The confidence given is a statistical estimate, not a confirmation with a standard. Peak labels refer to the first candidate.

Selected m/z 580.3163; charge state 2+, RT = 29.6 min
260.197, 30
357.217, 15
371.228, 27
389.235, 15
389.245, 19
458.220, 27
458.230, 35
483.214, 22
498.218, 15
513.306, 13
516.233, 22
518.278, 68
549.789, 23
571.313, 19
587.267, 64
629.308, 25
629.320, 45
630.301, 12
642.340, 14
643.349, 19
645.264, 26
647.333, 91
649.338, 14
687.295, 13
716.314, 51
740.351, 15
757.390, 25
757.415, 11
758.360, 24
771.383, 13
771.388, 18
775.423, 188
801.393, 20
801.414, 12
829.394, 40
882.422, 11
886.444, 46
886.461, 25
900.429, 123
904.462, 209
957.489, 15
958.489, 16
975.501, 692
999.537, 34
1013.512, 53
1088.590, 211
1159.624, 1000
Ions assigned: 260.197 y2, 389.235 y3, 518.278 y4, 647.333 y5, 775.423 y6, 904.462 y7, 975.501 y8, 1088.590 y9, 513.306 b5, 642.340 b6, 771.388 b7, 900.429 b8, 1013.512 b9, 371.228 y3-H2O, 629.320 y5-H2O, 630.301 y5-NH3, 757.415 y6-H2O, 886.444 y7-H2O, 957.489 y8-H2O, 958.489 y8-NH3, 882.422 b8-H2O, 571.313 precursor-H2O 2+, 1159.624 precursor, 516.233 int(EKEE)
Sequences that fit:
#1 ALAEKEEELK (prob. 0.99)
Elemental formula: C50H86N12O19 | Calculated monoisotopic mass: 1158.6132 Da | Precursor mass error: +4.2 ppm | Bonds covered: 9 of 9 | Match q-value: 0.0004 | From protein: Uncharacterized protein (A0A6M4B789) | Position in protein: 60-69 | Residues the ladder does not order: none

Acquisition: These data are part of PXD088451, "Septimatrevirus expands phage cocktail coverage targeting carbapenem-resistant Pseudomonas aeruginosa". Septimatrevirus and Pbunavirus phages were isolated and characterized for host range against carbapenem-resistant Pseudomonas aeruginosa, cytotoxicity and cocktail stability. Proteomics was used to characterize a purified phage preparation (virion proteins); a single run is deposited. For digestion, trypsin was used. Recorded on timsTOF HT.